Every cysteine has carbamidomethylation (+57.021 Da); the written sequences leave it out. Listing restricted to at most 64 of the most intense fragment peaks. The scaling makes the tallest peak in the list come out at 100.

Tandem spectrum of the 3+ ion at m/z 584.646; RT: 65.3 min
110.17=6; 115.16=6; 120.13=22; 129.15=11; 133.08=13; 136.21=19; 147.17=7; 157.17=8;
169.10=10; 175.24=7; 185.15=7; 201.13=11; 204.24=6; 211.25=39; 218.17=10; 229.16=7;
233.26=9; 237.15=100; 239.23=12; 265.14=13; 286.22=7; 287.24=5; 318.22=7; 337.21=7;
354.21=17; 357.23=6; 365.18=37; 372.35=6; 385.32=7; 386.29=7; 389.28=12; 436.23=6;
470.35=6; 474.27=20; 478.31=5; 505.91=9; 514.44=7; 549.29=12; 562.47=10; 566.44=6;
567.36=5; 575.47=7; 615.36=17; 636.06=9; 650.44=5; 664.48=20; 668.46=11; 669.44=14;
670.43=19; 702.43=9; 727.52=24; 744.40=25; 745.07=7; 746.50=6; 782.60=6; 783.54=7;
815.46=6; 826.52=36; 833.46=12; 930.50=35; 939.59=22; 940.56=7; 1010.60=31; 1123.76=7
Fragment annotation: 120.13 (immonium F) | 129.15 (y_1-H2O) | 133.08 (b_2++) | 136.21 (immonium Y) | 147.17 (y_1) | 204.24 (y_2) | 237.15 (a_2) | 265.14 (b_2) | 286.22 (y_3-NH3) | 470.35 (y_9++) | 505.91 (y_10++) | 514.44 (y_5) | 562.47 (y_11++) | 636.06 (y_12++) | 664.48 (y_13++) | 668.46 (b_12++) | 670.43 (y_6) | 727.52 (y_7) | 744.40 (y_14++) | 826.52 (y_8) | 939.59 (y_9) | 940.56 (y_9 13C) | 1010.60 (y_10) | 1123.76 (y_11)
Ranking:
#1 TYCGFIAIVGRPNVGK: 99%
Modifications: only the fixed ones
Elemental formula: C79H126N22O21S
Monoisotopic mass: 1750.9189 Da
Residues the ladder does not order: T1-Y2, N13-V14

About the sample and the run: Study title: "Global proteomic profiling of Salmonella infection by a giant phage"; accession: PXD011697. Sample: Salmonella phage SPN3US. The protein sample was treated with trypsin for digestion. MS/MS acquired on Orbitrap Fusion Lumos. Fragment tolerance: 0.5 m/z.